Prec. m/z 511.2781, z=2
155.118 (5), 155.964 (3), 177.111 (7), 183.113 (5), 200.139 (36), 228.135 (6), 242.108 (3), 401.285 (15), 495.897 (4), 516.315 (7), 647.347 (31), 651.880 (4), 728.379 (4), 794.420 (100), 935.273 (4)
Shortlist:
  NLFMDLLR (0.99)
Modified residues: none | Matched intensity: 83% | Backbone bonds with an ion: 4 of 7 | Source protein: Nuclear pore complex protein Nup205 (NUP205, Q92621) | Protein positions: 861-868 | Species: Homo sapiens | Termini: one end was not made by the enzyme
Peak labels:
794.42 → y6
200.14 → a2
647.35 → y5
401.29 → y3
516.32 → y4
228.14 → b2

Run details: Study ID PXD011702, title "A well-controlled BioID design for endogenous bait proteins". Species of origin: Homo sapiens. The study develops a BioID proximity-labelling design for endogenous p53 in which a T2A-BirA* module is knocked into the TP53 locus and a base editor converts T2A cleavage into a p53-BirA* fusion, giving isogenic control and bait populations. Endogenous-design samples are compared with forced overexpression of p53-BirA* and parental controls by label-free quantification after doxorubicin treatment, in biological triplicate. Conditions of this sample: strain: HCT116; material: cells; treatment: doxorubicin and biotin; dose: doxorubicin 1 µM; biotin 50 µM; time: 24 h; medium: McCoy's 5A with dialyzed FBS; extract: streptavidin enrichment of biotinylated proteins. Protein digestion was performed with trypsin. The spectra were recorded on Q Exactive. Where isotope peaks gave a fragment's charge, it was converted to its singly charged m/z.